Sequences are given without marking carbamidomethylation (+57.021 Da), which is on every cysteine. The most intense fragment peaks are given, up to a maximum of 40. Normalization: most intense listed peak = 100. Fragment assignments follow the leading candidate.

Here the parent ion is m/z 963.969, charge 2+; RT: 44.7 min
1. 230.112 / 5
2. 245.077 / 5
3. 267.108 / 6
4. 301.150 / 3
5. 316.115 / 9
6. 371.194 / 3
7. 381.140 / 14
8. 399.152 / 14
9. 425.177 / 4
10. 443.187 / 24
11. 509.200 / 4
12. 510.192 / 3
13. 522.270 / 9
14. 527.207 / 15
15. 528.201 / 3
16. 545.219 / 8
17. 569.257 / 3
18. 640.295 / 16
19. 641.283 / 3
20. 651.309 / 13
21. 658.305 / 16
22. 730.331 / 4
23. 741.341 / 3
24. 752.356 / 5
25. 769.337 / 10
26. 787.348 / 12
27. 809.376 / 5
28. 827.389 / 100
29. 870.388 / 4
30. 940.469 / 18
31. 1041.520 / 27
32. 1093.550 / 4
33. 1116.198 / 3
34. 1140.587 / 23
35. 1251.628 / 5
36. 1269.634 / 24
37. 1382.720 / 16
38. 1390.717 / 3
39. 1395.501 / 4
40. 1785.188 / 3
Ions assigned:
443.187 y(4)
730.331 y(7)
827.389 y(8)
940.469 y(9)
1041.520 y(10)
1140.587 y(11)
1269.634 y(12)
1382.720 y(13)
245.077 b(2)
316.115 b(3)
545.219 b(5)
658.305 b(6)
787.348 b(7)
425.177 y(4)-18
809.376 y(8)-18
1251.628 y(12)-18
399.152 b(4)-18
527.207 b(5)-18
528.201 b(5)-17
640.295 b(6)-18
641.283 b(6)-17
769.337 b(7)-18
230.112 TQ internal
267.108 HE internal
301.150 ATQ internal
371.194 QLE internal
522.270 PSSIH internal
651.309 PSSIHE internal
Peptide matches:
- EDATQLEVTLPSSIHETG (99%)
Modifications: none | Intensity explained: 88% | Bonds covered: 10 of 17 | Source protein: V-set and immunoglobulin domain-containing protein 1 (VSIG1, Q86XK7) | Protein's organism: Homo sapiens | Stretches of unproven order: E1-D2, T4-Q5, S12-I14, H15-G18

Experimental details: Sample source (organism): Homo sapiens. The technique used to fragment the peptides was HCD.